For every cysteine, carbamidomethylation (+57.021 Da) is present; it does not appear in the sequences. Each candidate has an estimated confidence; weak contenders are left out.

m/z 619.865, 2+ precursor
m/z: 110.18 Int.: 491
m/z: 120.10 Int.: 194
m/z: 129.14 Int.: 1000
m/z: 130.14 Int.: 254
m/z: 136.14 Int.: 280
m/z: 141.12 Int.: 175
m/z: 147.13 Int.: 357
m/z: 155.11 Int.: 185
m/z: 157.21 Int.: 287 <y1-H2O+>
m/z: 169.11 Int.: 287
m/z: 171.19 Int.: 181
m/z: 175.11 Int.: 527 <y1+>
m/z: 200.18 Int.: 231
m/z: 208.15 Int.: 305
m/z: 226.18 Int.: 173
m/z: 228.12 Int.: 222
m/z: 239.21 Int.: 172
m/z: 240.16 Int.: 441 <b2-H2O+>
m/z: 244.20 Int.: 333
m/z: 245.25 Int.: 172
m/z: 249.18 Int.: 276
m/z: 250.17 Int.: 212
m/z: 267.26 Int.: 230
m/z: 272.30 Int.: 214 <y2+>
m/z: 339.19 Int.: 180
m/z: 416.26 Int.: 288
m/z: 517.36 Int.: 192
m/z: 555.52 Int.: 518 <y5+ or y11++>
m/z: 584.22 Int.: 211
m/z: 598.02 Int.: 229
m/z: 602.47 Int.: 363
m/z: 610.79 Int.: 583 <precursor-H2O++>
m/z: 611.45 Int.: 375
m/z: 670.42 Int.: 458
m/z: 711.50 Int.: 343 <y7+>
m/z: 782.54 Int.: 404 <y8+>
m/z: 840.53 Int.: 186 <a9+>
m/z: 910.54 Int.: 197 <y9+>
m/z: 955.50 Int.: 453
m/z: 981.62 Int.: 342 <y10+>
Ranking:
  EKAQAGVALVPR (98%)
Mods: none; Elemental formula: C54H95N17O16; Matched intensity: 32%; Bonds covered: 6 of 11; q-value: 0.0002

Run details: The sample under study is from Salmonella phage SPN3US. Cells pelleted, boiled in SDS buffer, separated on 12% SDS-PAGE, each lane cut into six slices, reduced (TCEP), alkylated (iodoacetamide), trypsin digested in gel; HPLC-ESI-MS/MS on Orbitrap Fusion Lumos. Conditions of this sample: material: cells; medium: M9CA medium with glucose. Peptides were generated by digestion with trypsin. Instrument: Orbitrap Fusion Lumos. Low-resolution MS/MS; allow 0.5 m/z on fragment masses.